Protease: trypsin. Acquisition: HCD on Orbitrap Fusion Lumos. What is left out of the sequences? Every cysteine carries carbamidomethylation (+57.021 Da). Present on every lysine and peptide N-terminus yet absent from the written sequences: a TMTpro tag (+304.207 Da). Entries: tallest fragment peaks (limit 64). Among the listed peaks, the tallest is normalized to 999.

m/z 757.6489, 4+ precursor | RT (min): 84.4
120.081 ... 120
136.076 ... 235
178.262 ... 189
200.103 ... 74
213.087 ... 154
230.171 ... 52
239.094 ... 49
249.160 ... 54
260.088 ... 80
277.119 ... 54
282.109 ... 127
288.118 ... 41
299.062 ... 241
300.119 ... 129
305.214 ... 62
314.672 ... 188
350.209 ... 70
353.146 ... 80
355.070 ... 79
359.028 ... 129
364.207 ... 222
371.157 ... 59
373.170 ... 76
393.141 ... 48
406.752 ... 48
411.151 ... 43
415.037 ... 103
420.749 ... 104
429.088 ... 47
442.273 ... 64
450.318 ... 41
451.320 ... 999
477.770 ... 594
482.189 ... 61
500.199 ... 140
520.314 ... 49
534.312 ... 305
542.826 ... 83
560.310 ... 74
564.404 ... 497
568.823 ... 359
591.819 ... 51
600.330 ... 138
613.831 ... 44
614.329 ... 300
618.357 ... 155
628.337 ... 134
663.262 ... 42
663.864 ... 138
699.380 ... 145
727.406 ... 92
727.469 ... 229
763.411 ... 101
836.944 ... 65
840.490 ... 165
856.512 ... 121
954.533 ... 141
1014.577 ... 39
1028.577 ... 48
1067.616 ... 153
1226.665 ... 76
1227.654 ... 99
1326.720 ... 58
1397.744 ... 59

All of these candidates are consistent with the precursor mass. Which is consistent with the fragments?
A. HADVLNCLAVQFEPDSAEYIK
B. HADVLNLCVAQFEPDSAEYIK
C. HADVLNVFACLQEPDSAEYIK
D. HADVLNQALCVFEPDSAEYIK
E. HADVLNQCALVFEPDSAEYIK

Result: B, HADVLNLCVAQFEPDSAEYIK. In terms of matched b and y ions, the counts are 22 for A, 26 for B, 17 for C, 18 for D and 18 for E.

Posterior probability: 0.99
Annotated peaks: 451.320 y1, 477.770 b6^2, 564.404 y2, 534.312 b7^2, 614.329 b8^2, 136.076 Y immonium, 727.469 y3, 364.207 b4^2, 314.672 b3^2, 840.490 b5, 213.087 int(PD), 1067.616 b7, 699.380 b10^2, 954.533 b6, 500.199 int(PDSAE), 663.864 b9^2, 628.337 b3, 300.119 int(PDS), 282.109 int(PDS-H2O), 856.512 y4, 120.081 F immonium, 420.749 b5^2, 763.411 b11^2, 1227.654 b8, 727.406 b4, 1226.665 y8, 200.103 int(AQ), 836.944 b12^2, 442.273 b1, 305.214 cleaved tag, 371.157 int(PDSA), 1397.744 b10, 1326.720 b9, 277.119 int(FE), 613.831 y8^2, 663.262 int(PDSAEY), 288.118 int(SAE), 1014.577 y6